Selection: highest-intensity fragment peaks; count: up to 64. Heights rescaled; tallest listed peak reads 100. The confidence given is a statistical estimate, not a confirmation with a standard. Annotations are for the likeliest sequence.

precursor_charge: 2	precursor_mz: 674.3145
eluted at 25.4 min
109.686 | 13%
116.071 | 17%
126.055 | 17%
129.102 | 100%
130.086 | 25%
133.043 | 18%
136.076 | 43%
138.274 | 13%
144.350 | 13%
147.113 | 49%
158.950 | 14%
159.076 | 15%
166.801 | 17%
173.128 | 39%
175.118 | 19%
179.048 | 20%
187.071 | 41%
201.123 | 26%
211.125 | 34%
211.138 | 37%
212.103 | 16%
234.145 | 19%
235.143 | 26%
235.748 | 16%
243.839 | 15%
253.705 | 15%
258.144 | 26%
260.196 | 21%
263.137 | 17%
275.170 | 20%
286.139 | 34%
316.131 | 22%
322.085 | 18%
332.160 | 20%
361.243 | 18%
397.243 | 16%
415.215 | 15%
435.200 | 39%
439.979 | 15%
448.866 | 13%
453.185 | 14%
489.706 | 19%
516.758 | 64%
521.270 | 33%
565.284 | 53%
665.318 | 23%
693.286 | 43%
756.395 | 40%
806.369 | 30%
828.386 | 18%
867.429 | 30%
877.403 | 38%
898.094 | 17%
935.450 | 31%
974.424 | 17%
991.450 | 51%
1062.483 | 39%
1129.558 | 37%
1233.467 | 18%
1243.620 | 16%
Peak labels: 129.102 -> y1-H2O+, 130.086 -> y1-NH3+, 133.043 -> immonium C(cam), 147.113 -> y1+, 159.076 -> a2+, 187.071 -> b2+, 258.144 -> a3+, 275.170 -> y2+, 286.139 -> b3+, 435.200 -> y3+, 693.286 -> y5+, 806.369 -> y6+, 877.403 -> y7+, 974.424 -> y8-NH3+, 991.450 -> y8+, 1062.483 -> y9+
Proposed sequence: GEVANAIEEC(cam)QK (confidence 0.99)
Modifications: carbamidomethylation on C10
Elemental formula: C54H90N16O22S
Calculated mass: 1346.6136 Da
Intensity explained: 37%
Cleavages seen: 9 of 11
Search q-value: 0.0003
From protein: Plasma membrane calcium-transporting ATPase 3-like (LOC116307619, A0A6P8J2D2)
Location: 834-845
Neutral mass: 1346.614 Da
Residues whose order the peaks leave open: G1-E2

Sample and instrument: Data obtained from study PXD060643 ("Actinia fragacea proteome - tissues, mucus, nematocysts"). Origin (species): Actinia fragacea. The sample: material: nematocysts; extract: SDT buffer protein extract, trypsin digest. Digestion: trypsin. The experiment used Q Exactive HF as its mass spectrometer.